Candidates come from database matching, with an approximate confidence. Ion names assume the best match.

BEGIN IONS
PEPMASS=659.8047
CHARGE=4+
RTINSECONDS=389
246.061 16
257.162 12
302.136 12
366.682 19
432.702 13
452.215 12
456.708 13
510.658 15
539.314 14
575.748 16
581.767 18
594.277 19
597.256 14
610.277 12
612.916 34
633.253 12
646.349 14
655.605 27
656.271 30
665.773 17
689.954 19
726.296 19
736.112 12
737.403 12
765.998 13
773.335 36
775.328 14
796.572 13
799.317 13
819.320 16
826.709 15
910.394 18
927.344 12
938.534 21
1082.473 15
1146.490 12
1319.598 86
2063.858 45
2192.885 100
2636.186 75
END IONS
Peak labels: 2192.885 (b19) | 2636.186 (precursor) | 2063.858 (b18) | 773.335 (b7) | 655.605 (b17+++) | 938.534 (y8) | 726.296 (b13-NH3++) | 910.394 (b8) | 575.748 (b10-H2O++) | 799.317 (b14++) | 1146.490 (b20++)
Top candidate: VGDRDTEHEEGNEETHEVEVVVK
Assignment confidence: high
Mods: none
Precursor mass error: -3.8 ppm
Explained intensity: 42%
Bond coverage: 8 of 22
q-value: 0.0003
Observed mass: 2635.190 Da

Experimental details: Proteolytic enzyme: trypsin.